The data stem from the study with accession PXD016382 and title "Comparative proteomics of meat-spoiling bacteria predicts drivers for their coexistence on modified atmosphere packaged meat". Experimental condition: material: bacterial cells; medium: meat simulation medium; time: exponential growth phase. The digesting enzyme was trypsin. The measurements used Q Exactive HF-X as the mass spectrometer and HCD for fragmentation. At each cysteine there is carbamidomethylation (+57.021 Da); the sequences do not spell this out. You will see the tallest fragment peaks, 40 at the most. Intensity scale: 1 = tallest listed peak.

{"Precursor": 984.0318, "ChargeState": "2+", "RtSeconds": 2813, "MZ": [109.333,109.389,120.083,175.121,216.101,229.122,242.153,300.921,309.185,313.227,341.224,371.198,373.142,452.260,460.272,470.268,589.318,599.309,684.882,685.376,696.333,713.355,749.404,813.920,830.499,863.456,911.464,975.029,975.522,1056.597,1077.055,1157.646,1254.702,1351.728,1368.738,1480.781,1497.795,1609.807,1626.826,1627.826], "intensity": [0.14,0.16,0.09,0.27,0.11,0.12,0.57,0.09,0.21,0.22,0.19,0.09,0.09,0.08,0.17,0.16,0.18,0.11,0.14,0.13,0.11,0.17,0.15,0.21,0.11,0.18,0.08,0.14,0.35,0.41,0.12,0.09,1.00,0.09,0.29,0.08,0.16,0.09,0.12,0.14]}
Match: AGLVEENPTPEKIEWVR
Confidence: very high
Theoretical neutral mass: 1966.0160 Da | Precursor error: +16.8 ppm | Share of listed intensity explained: 85% | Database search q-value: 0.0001 | From protein: Glutamate--tRNA ligase (gltX, A0AAW8RAL4) | Position in protein: 350-366 | Order taken from the database: A1-L3, P10-E11, K12-I13, W15-V16
Assigned peaks: 175.121: y1, 229.122: internal-VE, 242.153: b3, 313.227: a4, 341.224: b4, 373.142: internal-EEN, 452.260: b5-H2O, 460.272: y3, 470.268: b5, 589.318: y4, 599.309: b6, 684.882: y11^2, 685.376: y5-NH3, 696.333: b7-NH3, 713.355: b7, 749.404: y12^2, 813.920: y13^2, 830.499: y6, 863.456: y14^2, 911.464: b9, 975.029: p-H2O^2, 975.522: p-NH3^2, 1056.597: y8, 1157.646: y9, 1254.702: y10, 1351.728: y11-NH3, 1368.738: y11, 1497.795: y12, 1609.807: y13-NH3, 1626.826: y13, 1627.826: y13 M+1